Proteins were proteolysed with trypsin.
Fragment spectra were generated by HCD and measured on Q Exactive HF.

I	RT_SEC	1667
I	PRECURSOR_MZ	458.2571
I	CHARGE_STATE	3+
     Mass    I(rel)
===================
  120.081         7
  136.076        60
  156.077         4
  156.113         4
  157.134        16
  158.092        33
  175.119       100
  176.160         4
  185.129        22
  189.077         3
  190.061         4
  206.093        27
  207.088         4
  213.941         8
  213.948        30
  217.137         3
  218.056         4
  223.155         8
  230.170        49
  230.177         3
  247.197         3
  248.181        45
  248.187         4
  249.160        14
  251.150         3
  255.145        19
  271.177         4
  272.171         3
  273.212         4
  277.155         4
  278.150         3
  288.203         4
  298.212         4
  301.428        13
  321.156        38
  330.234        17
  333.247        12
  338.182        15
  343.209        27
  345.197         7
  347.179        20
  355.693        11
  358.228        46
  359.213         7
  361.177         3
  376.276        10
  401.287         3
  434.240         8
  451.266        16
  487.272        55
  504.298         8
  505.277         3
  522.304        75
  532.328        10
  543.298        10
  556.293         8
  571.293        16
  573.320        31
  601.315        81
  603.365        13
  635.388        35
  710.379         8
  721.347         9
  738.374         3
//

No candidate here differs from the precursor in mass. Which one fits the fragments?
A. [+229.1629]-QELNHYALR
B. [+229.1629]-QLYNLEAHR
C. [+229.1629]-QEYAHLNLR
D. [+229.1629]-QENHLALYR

Selected: D, [+229.1629]-QENHLALYR. Matched b and y ion counts: 5 for A, 2 for B, 4 for C and 9 for D.

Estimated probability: 0.99
Explained peaks: 175.119 is y1; 338.182 is y2; 451.266 is y3; 522.304 is y4; 635.388 is y5; 358.228 is b1; 487.272 is b2; 601.315 is b3; 738.374 is b4; 158.092 is y1-NH3; 321.156 is y2-NH3; 434.240 is y3-NH3; 505.277 is y4-NH3; 721.347 is b4-NH3; 361.177 is b4-NH3++; 330.234 is a1; 573.320 is a3; 710.379 is a4; 157.134 is int(LA-CO); 185.129 is int(LA); 223.155 is int(HL-CO); 249.160 is int(LY-CO); 251.150 is int(HL); 277.155 is int(LY); 298.212 is int(LAL); 136.076 is imm. Y; 230.170 is intact tag